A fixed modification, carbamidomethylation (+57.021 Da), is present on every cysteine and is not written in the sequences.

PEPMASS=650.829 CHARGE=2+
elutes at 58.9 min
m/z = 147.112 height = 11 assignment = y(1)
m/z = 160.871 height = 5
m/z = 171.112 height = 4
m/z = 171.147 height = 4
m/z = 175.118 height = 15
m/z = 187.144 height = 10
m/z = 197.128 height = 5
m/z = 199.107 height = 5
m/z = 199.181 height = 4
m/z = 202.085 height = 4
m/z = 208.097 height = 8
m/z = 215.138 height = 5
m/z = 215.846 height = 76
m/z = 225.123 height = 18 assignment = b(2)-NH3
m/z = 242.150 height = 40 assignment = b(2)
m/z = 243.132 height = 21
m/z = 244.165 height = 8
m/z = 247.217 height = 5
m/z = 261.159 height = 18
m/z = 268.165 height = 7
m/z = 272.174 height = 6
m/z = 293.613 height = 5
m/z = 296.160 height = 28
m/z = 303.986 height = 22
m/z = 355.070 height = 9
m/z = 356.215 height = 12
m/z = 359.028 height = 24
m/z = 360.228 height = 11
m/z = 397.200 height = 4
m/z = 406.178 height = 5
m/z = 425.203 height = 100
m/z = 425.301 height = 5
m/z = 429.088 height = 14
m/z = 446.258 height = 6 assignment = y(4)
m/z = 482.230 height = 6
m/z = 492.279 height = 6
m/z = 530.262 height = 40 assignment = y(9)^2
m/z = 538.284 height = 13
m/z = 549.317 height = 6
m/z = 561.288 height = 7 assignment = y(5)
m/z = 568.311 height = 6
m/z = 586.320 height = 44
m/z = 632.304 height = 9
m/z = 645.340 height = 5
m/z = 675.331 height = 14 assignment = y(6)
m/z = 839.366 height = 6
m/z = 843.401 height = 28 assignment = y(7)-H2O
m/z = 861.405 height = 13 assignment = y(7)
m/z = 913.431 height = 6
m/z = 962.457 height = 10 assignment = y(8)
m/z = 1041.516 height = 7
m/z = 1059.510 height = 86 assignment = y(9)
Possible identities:
* LQPTWNDLADK (99%)
Formula: C58H89N15O19
Calculated monoisotopic mass: 1299.6459 Da
Intensity explained: 33%
Backbone bonds with an ion: 7 of 10
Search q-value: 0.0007
Organism: Bos taurus

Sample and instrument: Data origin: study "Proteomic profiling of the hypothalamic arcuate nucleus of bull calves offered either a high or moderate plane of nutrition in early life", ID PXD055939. In terms of species, the sample is from Bos taurus. Recorded for this sample: material: hypothalamic arcuate nucleus. Proteins were subjected to digestion with trypsin. Acquisition details: instrument Q Exactive HF, fragmentation HCD.